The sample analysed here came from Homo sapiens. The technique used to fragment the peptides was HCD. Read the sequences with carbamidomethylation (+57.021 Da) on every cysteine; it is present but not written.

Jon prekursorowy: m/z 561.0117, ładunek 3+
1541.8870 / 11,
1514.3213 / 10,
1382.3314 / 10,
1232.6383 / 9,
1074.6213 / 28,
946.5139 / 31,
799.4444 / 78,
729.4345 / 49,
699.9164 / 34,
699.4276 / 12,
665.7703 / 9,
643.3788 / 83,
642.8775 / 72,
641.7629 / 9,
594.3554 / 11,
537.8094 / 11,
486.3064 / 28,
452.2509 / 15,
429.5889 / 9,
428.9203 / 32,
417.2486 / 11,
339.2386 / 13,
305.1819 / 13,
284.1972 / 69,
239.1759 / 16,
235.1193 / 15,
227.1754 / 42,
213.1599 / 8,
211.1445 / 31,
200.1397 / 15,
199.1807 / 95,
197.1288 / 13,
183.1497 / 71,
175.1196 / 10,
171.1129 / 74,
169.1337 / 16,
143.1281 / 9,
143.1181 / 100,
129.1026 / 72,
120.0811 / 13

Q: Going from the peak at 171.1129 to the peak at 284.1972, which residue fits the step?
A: Gap: 113.0843 | Match: leucine or isoleucine (L/I) | Residue mass: 113.0841

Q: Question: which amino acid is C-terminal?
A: K = lysine.

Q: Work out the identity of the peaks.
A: {"143.1181": "a(2)", "199.1807": "int IL-28", "643.3788": "y(11)(2+) isotope", "799.4444": "y(7)", "171.1129": "b(2)", "129.1026": "y(1)-18", "642.8775": "y(11)(2+)", "183.1497": "int LP-28", "284.1972": "b(3)", "227.1754": "int IL", "211.1445": "int LP", "946.5139": "y(8)", "486.3064": "int PIKF", "452.2509": "y(4)", "235.1193": "int PH", "339.2386": "int PIK", "120.0811": "imm. F", "305.1819": "y(3)", "537.8094": "y(9)(2+)", "594.3554": "y(10)(2+)", "213.1599": "int VI"}

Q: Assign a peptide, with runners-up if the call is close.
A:
#1 AVILPIKFPHLFTGK: near certain

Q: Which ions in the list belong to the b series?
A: b2 and b3.